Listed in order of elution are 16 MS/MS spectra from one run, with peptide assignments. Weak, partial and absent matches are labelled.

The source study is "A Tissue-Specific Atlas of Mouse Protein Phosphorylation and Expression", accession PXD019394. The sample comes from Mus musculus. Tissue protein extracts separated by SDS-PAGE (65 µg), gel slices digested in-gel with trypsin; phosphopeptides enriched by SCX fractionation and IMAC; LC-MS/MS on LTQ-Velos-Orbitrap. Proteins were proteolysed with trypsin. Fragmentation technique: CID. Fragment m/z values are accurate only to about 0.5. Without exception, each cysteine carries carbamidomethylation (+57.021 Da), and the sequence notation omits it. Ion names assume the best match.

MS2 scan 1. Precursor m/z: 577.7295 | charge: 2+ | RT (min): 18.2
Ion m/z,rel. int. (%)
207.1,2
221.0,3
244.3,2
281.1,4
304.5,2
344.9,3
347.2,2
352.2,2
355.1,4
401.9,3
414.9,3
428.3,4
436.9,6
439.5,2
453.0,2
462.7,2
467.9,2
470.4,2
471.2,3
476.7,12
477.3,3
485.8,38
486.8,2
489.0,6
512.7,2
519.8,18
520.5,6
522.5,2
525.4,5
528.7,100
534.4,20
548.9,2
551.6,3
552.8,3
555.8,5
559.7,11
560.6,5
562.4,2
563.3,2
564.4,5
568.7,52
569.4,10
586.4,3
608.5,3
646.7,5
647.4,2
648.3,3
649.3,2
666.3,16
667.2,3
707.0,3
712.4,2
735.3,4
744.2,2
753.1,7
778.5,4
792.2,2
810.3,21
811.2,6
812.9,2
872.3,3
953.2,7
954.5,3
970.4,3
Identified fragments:
- y6+, 666.3
- y8+, 810.3
- y9+, 970.4
- y9++, 485.8
- y10++, 534.4
- b3+, 344.9
- b5+, 489.0
- y6-H2O+, 648.3
- y7-H2O+, 735.3
- y8-H3PO4+, 712.4
- y8-H2O+, 792.2
- y9-H3PO4+, 872.3
- y9-NH3+, 953.2
- y9-H2O++, 476.7
- parent-H3PO4++, 528.7
- parent-H2O++, 568.7
- y6+ isotope, 667.2
- y8+ isotope, 811.2
Suggested sequence: SPCGSPTGS(ph)PK
How sure: strong

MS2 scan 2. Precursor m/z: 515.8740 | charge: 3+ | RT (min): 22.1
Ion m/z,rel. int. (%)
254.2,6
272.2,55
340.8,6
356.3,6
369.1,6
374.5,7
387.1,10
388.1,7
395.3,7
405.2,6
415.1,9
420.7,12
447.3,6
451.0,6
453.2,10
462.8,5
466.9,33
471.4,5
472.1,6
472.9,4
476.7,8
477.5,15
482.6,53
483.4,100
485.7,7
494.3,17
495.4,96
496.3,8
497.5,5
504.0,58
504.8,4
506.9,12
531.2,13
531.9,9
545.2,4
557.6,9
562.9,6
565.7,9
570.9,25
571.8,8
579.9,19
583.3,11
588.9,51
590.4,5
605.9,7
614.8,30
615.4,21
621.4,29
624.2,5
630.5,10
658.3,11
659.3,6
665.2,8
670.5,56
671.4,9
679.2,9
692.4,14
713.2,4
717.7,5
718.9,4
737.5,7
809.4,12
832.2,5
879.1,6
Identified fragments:
- y2+, 272.2
- y5+, 583.3
- y7+, 737.5
- y10++, 531.2
- y11++, 614.8
- y12++, 679.2
- b7+, 809.4
- b7++, 405.2
- y12-H3PO4++, 630.5
- b4-H3PO4+, 387.1
- b7-H3PO4++, 356.3
- b10-H3PO4++, 476.7
- b12-H3PO4++, 588.9
- parent-H3PO4+++, 483.4
Suggested sequence: TSES(ph)PARGPSGS(ph)PR
How sure: very strong

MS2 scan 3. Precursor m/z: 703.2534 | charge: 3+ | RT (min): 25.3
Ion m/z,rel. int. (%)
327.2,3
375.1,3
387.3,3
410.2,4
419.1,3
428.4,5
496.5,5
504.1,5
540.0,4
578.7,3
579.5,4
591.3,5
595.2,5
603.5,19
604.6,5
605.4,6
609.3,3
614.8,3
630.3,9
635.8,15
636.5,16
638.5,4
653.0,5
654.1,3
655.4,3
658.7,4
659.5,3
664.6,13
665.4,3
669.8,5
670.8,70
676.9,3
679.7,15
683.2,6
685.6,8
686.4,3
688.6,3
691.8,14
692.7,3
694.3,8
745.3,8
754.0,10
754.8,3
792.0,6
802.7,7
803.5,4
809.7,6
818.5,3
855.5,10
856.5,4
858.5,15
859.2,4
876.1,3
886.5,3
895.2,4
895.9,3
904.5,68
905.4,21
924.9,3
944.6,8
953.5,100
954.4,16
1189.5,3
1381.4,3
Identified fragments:
- y4+, 428.4
- y10++, 496.5
- y14++, 745.3
- y17++, 924.9
- y18++, 953.5
- b4+, 375.1
- b5+, 504.1
- y12-H3PO4+, 1189.5
- y13-H3PO4++, 653.0
- y15-H3PO4++, 754.0
- y16-H3PO4++, 818.5
- y16-H2O++, 858.5
- y17-H3PO4++, 876.1
- y18-H3PO4++, 904.5
- y18-H3PO4+++, 603.5
- b16-H3PO4++, 792.0
- parent-H3PO4+++, 670.8
Suggested sequence: AMGDEDSDES(ph)GGGS(ph)PKPSPK
How sure: weak
Runners-up: AMGDEDS(ph)DESGGGS(ph)PKPSPK [very weak]; AMGDEDSDESGGGS(ph)PKPS(ph)PK [very weak]

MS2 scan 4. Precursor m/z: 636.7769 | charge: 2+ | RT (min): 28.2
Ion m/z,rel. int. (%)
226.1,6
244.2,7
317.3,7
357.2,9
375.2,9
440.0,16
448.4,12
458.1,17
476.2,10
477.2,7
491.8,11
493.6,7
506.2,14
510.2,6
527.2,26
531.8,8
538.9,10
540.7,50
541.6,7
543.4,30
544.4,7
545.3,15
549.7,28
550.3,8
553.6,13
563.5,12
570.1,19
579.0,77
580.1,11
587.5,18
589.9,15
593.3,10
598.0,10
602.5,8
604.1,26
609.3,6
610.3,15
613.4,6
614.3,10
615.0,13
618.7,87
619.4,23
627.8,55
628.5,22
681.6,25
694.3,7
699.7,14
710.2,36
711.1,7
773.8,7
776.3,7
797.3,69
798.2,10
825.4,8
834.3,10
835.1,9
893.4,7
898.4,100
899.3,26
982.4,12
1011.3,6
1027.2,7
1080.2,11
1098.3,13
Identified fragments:
- y3+, 317.3
- y5+, 543.4
- y6+, 710.2
- y7+, 797.3
- y8+, 898.4
- y9+, 1011.3
- y9++, 506.2
- y11++, 593.3
- b4+, 375.2
- b5+, 476.2
- b6+, 563.5
- b10+, 1027.2
- b3-H2O+, 244.2
- b4-H2O+, 357.2
- b5-H2O+, 458.1
- b6-H2O+, 545.3
- a5+, 448.4
- b11+ or y10+, 1098.3
- parent-H2O++, 627.8
- y6+ isotope, 711.1
- y7+ isotope, 798.2
- y8+ isotope, 899.3
Suggested sequence: SSSLTSS(ph)PEAAR
How sure: very strong

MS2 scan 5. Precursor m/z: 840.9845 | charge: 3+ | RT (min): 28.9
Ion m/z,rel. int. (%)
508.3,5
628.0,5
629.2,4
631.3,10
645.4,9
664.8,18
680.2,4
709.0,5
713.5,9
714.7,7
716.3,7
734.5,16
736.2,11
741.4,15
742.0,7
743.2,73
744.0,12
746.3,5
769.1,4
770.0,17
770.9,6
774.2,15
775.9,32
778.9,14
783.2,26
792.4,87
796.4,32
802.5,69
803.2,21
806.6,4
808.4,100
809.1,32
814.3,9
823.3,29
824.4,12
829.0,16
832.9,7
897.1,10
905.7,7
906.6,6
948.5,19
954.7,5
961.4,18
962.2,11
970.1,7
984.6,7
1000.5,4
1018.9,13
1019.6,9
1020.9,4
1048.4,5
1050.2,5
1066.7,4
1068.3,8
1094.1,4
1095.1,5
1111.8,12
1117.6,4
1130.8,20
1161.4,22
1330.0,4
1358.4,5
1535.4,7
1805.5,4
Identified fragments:
- y5+, 631.3
- y6+, 746.3
- y8+, 948.5
- y12++, 664.8
- y14++, 778.9
- y17++, 984.6
- y20++, 1161.4
- b19++, 1066.7
- b20++, 1130.8
- y14-H2O++, 770.0
- y18-H3PO4++, 1018.9
- y20-H3PO4++, 1111.8
- b12-H3PO4++, 645.4
- b17-H3PO4++, 897.1
- parent-H3PO4+++, 808.4
Suggested sequence: AESVS(ph)S(ph)DEEVHGSVDSDNQQNK
How sure: strong
Runners-up: AES(ph)VSS(ph)DEEVHGSVDSDNQQNK [very weak]

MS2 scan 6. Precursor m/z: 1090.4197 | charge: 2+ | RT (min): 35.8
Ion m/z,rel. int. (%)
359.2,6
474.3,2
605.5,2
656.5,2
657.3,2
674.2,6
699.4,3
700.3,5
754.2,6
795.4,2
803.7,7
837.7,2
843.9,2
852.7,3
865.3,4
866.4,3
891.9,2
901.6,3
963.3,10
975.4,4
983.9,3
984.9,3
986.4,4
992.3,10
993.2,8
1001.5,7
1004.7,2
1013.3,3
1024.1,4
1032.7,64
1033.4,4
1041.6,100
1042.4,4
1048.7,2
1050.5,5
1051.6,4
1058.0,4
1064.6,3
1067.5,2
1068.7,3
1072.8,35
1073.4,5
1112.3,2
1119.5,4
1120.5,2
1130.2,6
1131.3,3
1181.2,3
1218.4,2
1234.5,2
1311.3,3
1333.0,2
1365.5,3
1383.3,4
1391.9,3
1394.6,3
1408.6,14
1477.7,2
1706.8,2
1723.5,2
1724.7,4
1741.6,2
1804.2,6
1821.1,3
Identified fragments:
- y3+, 359.2
- y4+, 474.3
- y6+, 699.4
- y8+, 963.3
- y9+, 1050.5
- y12+, 1408.6
- y16++, 975.4
- b9+, 1130.2
- b14+, 1706.8
- y8-H3PO4+, 865.3
- y9-NH3+, 1033.4
- y13-H3PO4+, 1477.7
- b6-H3PO4+, 674.2
- b6-H2O+, 754.2
- b9-H3PO4+, 1032.7
- b9-H2O+, 1112.3
- b10-H3PO4+, 1119.5
- b15-H3PO4+, 1723.5
- parent-H3PO4++, 1041.6
- y9+ isotope, 1051.6
- b10-H3PO4+ isotope, 1120.5
- b9+ isotope, 1131.3
Suggested sequence: TEMDKS(ph)PFNSPS(ph)PQDSPR
How sure: strong

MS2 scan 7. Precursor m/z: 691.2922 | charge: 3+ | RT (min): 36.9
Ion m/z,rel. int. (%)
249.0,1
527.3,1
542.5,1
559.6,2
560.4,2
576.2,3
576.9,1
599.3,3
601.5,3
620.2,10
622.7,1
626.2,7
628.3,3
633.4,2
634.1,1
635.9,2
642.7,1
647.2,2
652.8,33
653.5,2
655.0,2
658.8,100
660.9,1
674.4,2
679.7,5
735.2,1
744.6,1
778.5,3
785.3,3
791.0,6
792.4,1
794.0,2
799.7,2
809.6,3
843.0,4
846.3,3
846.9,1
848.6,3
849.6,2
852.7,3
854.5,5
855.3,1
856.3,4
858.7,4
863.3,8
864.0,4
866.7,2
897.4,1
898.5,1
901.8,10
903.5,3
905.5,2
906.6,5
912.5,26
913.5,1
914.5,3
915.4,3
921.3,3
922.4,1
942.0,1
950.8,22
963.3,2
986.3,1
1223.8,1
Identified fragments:
- y7+, 856.3
- y13++, 791.0
- y15++, 912.5
- b5+, 620.2
- b8+, 921.3
- b16++, 963.3
- y15-H3PO4++, 863.3
- b10-H3PO4++, 559.6
- b16-H3PO4++, 914.5
- parent-H3PO4+++, 658.8
- b8+ isotope, 922.4
Suggested sequence: TFDQKDSVS(ph)QSS(ph)DQVLK
How sure: weak
Runners-up: TFDQKDSVS(ph)QS(ph)SDQVLK [weak]

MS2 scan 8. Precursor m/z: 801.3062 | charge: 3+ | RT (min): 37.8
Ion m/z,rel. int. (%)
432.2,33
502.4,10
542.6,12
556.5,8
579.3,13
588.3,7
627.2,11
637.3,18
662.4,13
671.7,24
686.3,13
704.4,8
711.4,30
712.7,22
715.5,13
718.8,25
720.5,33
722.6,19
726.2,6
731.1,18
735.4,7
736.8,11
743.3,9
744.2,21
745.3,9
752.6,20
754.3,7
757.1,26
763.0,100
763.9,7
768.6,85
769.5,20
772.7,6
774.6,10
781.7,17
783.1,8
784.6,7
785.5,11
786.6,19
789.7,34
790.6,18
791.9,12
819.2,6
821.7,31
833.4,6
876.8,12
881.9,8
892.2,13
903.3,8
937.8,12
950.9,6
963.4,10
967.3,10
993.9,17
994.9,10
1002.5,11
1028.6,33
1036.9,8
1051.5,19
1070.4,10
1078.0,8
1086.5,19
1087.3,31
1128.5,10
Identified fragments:
- y3+, 432.2
- y4+, 579.3
- y7++, 502.4
- y11++, 720.5
- y13++, 821.7
- y16++, 993.9
- b9+, 963.4
- y13-H3PO4++, 772.7
- b7-H2O+, 743.3
- b7-NH3+, 744.2
- b16-H2O++, 903.3
- y18++ or y8-H2O+, 1086.5
- parent-H3PO4+++, 768.6
- b7-NH3+ isotope, 745.3
Suggested sequence: TEANSEEAMS(ph)PATS(ph)EKFPCR
How sure: moderate
Runners-up: TEANSEEAMS(ph)PAT(ph)SEKFPCR [very weak]

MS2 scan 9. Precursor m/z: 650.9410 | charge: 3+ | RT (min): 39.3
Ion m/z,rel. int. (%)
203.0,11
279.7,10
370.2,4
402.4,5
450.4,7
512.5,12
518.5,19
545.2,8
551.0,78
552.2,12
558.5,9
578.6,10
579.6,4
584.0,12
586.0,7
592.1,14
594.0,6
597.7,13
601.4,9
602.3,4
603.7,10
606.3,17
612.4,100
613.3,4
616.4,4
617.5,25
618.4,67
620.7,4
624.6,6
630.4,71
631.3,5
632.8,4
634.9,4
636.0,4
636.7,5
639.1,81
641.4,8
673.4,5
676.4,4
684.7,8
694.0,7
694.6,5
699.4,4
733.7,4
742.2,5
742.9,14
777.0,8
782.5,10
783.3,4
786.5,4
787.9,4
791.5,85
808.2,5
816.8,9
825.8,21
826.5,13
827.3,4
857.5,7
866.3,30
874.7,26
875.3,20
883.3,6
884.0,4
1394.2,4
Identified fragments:
- y4+, 402.4
- y5++, 279.7
- y6+, 673.4
- y7+, 786.5
- y8++, 450.4
- y12++, 699.4
- y13++, 742.9
- y14++, 791.5
- y15++, 874.7
- y16+++, 617.5
- b2+, 203.0
- b3+, 370.2
- y13-H3PO4++, 694.0
- y14-H2O++, 782.5
- y15-H3PO4++, 825.8
- y15-H3PO4+++, 551.0
- a7+, 808.2
- y10++ or y5+, 558.5
- y15-H2O++ or y15-NH3++, 866.3
- parent-H3PO4+++, 618.4
Suggested sequence: TTS(ph)PSS(ph)DTDLLDRPASK
How sure: weak
Runners-up: TTS(ph)PSSDT(ph)DLLDRPASK [very weak]; TTS(ph)PS(ph)SDTDLLDRPASK [very weak]

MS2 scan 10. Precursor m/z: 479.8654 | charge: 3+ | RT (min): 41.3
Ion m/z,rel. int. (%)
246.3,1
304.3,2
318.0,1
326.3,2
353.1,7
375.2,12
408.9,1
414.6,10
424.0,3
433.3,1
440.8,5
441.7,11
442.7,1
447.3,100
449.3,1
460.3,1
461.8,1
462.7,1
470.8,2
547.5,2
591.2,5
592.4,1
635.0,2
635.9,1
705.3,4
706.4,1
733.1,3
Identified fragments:
- y5+, 591.2
- y6+, 705.3
- y6++, 353.1
- b5+, 733.1
- b6++, 424.0
- b5-H3PO4+, 635.0
- b6-H3PO4++, 375.2
- b7-H3PO4++, 440.8
- parent-H3PO4+++, 447.3
- y5+ isotope, 592.4
- b5-H3PO4+ isotope, 635.9
- y6+ isotope, 706.4
Suggested sequence: S(ph)RES(ph)LNMDVVK
How sure: very strong

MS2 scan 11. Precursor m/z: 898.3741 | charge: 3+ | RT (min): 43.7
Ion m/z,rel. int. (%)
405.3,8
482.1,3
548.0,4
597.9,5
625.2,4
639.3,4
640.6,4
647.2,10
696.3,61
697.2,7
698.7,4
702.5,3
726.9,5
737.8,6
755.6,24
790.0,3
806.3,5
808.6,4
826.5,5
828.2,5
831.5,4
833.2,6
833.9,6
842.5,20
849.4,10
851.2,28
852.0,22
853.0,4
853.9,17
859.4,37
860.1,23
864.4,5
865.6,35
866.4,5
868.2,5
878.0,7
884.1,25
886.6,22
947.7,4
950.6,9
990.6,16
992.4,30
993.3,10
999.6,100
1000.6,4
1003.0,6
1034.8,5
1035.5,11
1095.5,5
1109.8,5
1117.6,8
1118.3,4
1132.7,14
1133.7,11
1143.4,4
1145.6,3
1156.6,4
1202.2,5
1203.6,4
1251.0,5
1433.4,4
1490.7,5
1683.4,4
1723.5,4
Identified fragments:
- y3+, 405.3
- y14++, 851.2
- y17++, 999.6
- b5+, 625.2
- b6+, 696.3
- b8+, 864.4
- b9+, 992.4
- b15++, 790.0
- b17++, 947.7
- b19++, 1095.5
- y6-H3PO4+, 702.5
- y14-H2O++, 842.5
- y17-H2O++, 990.6
- b22-H2O++, 1251.0
- y17-H3PO4++ or y16++, 950.6
- parent-H3PO4+++, 865.6
- b9+ isotope, 993.3
Suggested sequence: RSS(ph)TLAPAQPDGTESEWT(ph)DVETR
How sure: very weak
Runners-up: RS(ph)STLAPAQPDGTESEWT(ph)DVETR [very weak]; RSS(ph)TLAPAQPDGTES(ph)EWTDVETR [very weak]; RS(ph)STLAPAQPDGTES(ph)EWTDVETR [very weak]

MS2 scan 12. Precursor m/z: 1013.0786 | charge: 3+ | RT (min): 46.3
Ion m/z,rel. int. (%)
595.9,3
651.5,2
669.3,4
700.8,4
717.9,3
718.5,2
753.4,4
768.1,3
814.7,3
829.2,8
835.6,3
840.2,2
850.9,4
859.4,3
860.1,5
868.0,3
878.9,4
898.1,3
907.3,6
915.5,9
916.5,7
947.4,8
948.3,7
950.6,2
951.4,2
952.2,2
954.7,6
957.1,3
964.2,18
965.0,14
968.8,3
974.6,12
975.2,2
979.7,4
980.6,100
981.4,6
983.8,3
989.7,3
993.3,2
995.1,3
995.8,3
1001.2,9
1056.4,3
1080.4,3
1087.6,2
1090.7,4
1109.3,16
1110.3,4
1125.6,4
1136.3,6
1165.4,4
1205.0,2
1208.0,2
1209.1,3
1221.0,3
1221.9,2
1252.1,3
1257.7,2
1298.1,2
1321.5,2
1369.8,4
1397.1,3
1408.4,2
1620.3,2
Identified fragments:
- y6+, 669.3
- y7+, 829.2
- y9+, 1109.3
- y11+, 1321.5
- y18++, 1080.4
- b10+, 975.2
- b14++, 717.9
- y13-H3PO4++, 753.4
- b23-H3PO4++, 1208.0
- b26-H3PO4++, 1397.1
- a10+, 947.4
- parent-H3PO4+++, 980.6
- y9+ isotope, 1110.3
Suggested sequence: ANDAHQPSGPCALDDS(ph)VIS(ph)LCGSSQYK
How sure: moderate
Runners-up: ANDAHQPS(ph)GPCALDDSVIS(ph)LCGSSQYK [very weak]; ANDAHQPSGPCALDDS(ph)VISLCGS(ph)SQYK [very weak]

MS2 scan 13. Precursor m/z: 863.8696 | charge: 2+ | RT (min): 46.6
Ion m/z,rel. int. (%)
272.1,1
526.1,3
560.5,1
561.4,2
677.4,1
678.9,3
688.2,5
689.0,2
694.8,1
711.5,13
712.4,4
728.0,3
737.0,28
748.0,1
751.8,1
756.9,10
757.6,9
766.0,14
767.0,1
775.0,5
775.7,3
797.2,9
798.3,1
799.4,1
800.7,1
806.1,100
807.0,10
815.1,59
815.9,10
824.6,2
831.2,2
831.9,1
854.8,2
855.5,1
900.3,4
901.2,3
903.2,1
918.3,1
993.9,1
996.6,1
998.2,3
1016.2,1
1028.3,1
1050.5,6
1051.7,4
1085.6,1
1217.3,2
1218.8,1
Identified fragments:
- y5+, 711.5
- y8+, 1050.5
- y8++, 526.1
- y12++, 737.0
- b9-H3PO4+, 918.3
- b9-H2O+, 998.2
- parent-H3PO4++, 815.1
- y5+ isotope, 712.4
- y8+ isotope, 1051.7
Suggested sequence: SS(ph)PASS(ph)PELPWRPR
How sure: moderate
Runners-up: S(ph)SPASS(ph)PELPWRPR [very weak]

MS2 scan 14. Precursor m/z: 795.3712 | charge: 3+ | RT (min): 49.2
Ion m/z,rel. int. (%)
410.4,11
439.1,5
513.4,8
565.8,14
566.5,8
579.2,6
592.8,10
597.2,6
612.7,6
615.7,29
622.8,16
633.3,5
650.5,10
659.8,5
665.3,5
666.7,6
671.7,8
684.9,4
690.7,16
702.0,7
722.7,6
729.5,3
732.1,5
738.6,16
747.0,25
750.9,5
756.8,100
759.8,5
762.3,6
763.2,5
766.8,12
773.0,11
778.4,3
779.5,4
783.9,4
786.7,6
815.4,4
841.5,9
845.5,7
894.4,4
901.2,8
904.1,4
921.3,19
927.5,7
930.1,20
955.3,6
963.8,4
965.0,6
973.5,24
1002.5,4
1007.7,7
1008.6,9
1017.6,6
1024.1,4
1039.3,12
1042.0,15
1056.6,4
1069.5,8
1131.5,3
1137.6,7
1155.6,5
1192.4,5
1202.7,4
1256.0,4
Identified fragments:
- y3+, 439.1
- y5+, 597.2
- y8+, 955.3
- b9+, 1017.6
- b10++, 565.8
- b11++, 615.7
- b12++, 671.7
- b14++, 773.0
- b16++, 894.4
- b18++, 973.5
- y16-H3PO4++, 841.5
- b4-H3PO4+, 410.4
- b12-H3PO4++, 622.8
- b13-H3PO4++, 666.7
- b16-H3PO4++, 845.5
- b20-H3PO4++, 1056.6
- b17-H2O++ or b17-NH3++, 921.3
- b17++ or y17-H2O++, 930.1
Suggested sequence: GRLT(ph)PSPDIIVLSDNEASS(ph)PR
How sure: moderate
Runners-up: GRLTPS(ph)PDIIVLSDNEASS(ph)PR [very weak]

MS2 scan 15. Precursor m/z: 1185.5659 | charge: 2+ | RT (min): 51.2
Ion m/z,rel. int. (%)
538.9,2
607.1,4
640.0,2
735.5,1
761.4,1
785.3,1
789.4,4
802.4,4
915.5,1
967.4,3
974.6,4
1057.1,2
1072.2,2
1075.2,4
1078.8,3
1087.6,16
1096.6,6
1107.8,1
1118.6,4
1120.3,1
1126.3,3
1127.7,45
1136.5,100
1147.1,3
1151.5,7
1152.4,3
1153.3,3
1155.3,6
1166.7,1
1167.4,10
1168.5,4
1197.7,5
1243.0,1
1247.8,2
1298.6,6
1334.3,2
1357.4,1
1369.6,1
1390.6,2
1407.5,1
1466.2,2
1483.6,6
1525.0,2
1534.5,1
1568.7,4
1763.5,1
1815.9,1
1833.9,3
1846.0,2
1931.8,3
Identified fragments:
- y7+, 802.4
- y8+, 915.5
- y11+, 1197.7
- y12+, 1298.6
- y14+, 1483.6
- y18+, 1931.8
- y19++, 1057.1
- b5+, 607.1
- b9+, 1072.2
- b14+, 1568.7
- y18-H3PO4+, 1833.9
- b7-H3PO4+, 789.4
- b10-H3PO4+, 1075.2
- b10-H2O+, 1155.3
- b13-H3PO4+, 1357.4
- parent-H3PO4++, 1136.5
Suggested sequence: TRT(ph)PAS(ph)INATPANINLADLTR
How sure: moderate
Runners-up: T(ph)RTPAS(ph)INATPANINLADLTR [very weak]; T(ph)RT(ph)PASINATPANINLADLTR [very weak]

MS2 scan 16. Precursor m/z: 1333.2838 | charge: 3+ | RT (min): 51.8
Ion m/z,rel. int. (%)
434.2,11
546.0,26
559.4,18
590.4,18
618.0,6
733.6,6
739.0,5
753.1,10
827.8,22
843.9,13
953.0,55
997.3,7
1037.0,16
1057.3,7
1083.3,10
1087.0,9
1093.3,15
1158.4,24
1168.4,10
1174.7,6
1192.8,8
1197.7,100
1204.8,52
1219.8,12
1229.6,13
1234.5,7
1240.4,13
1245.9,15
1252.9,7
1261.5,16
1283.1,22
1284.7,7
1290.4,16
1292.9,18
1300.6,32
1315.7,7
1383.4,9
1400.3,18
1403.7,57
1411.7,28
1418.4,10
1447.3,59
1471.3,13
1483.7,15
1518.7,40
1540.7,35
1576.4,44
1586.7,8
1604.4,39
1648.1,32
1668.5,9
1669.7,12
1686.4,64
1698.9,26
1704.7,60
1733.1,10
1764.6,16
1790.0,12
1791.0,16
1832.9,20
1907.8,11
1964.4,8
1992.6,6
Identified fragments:
- y11+, 1057.3
- y12+, 1158.4
- y16+, 1540.7
- y17+, 1669.7
- y20+, 1992.6
- y20++, 997.3
- y23++, 1197.7
- y25++, 1290.4
- y27++, 1403.7
- y28++, 1447.3
- y30++, 1576.4
- y32++, 1698.9
- y34+++, 1204.8
- b13+, 1418.4
- b15+, 1604.4
- b22++, 1229.6
- b27++, 1471.3
- b31++, 1648.1
- b32++, 1704.7
- b33++, 1733.1
- b34++, 1790.0
- b35++, 1832.9
- y22-H3PO4+++, 733.6
- y24-H2O++, 1252.9
- b18-H3PO4+, 1907.8
- b26-H2O++, 1411.7
- a12+, 1261.5
- parent-H3PO4+++, 1300.6
Suggested sequence: TADVSQMLVCSPEGEPHS(ph)PPEEPVVSTGPTVIGISEGK
How sure: strong